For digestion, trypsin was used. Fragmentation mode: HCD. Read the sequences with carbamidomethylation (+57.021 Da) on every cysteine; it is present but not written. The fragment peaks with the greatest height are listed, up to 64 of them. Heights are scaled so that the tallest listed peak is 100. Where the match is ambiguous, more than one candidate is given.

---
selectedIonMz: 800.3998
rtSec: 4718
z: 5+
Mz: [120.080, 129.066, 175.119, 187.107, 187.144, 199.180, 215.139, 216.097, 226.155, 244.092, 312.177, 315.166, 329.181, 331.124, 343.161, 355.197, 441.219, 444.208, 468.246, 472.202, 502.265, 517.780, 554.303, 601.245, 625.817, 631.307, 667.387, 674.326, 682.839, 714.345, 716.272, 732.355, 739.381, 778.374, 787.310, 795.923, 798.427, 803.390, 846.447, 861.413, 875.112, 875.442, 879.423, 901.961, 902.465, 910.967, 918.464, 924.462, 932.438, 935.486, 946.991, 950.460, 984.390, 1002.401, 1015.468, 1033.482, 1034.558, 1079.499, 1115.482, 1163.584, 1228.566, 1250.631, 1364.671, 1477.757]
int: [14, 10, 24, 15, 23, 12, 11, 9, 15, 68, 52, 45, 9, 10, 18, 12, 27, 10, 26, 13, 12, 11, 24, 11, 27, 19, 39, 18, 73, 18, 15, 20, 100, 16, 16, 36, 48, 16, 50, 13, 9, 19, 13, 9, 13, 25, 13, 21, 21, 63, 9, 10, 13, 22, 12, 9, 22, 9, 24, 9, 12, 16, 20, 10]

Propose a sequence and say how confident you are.
AGDVEEDASQLIFPKEFETAETLLNSEVHMLLEHR 99%

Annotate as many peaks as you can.
imm F 120.08 | b2 129.07 | y1 175.12 | internal TL-CO 187.14 | internal TL 215.14 | a3 216.10 | internal PK 226.16 | b3 244.09 | y2 312.18 | a4 315.17 | internal SQL 329.18 | internal NSE 331.12 | b4 343.16 | internal PKE 355.20 | y3 441.22 | a5 444.21 | y7^2+ 468.25 | b5 472.20 | internal FPKE 502.27 | y8^2+ 517.78 | y4 554.30 | b6 601.25 | y10^2+ 625.82 | internal PKEFE 631.31 | y5 667.39 | y11-NH3^2+ 674.33 | y11^2+ 682.84 | b7 716.27 | internal PKEFET 732.36 | y12^2+ 739.38 | b8 787.31 | y13^2+ 795.92 | y6 798.43 | y14^2+ 846.45 | y22^3+ 875.11 | y22^3+ isotope 875.44 | y15-H2O^2+ 901.96 | y15-H2O^2+ isotope 902.47 | y15^2+ 910.97 | y7-NH3 918.46 | y7 935.49 | b10-H2O 984.39 | b10 1002.40 | y8 1034.56 | b11 1115.48 | b12 1228.57 | y10 1250.63 | y11 1364.67 | y12 1477.76

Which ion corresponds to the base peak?
m/z 739.381 is assigned as y12^2+, that is, the last 12 residues (LNSEVHMLLEHR), charge 2+.

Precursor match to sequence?
A theoretical m/z of 800.3956 puts the error at +5.3 ppm.